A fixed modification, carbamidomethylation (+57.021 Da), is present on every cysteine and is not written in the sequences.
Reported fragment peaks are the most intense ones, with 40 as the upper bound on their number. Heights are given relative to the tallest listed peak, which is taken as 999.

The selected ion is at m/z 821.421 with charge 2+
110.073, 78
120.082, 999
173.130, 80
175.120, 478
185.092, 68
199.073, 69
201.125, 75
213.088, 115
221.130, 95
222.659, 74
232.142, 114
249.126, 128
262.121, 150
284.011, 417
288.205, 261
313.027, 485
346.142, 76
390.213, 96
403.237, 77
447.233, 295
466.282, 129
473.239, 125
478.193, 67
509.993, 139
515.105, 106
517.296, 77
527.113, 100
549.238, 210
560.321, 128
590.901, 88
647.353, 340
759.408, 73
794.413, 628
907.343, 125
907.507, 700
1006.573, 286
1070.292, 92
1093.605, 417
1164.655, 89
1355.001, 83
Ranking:
#1 DTFNASVIFSLSQGR | firm
Modified residues: none
Molecular formula: C72H112N20O24
Calculated mass: 1640.8158 Da
Share of listed intensity explained: 66%
Backbone bonds with an ion: 10 of 14
From protein: Ketohexokinase (KHK, P50053)
Protein positions: 258-272
Measured neutral mass: 1640.827 Da
Residues whose order the peaks leave open: D1-N4, S12-Q13
Peak annotations:
- 120.082: imm(F)
- 907.507: y8
- 794.413: y7
- 175.120: y1
- 1093.605: y10
- 647.353: y6
- 447.233: y4
- 1006.573: y9
- 549.238: b5
- 262.121: int. FN
- 249.126: int. TF
- 560.321: y5
- 232.142: y2
- 221.130: int. TF-CO
- 1164.655: y11
- 173.130: int. SL-CO
- 346.142: b3-H2O
- 201.125: int. SL
- 199.073: b2-H2O
- 478.193: b4

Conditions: The biological material was derived from Homo sapiens. MS2 fragmentation method: HCD.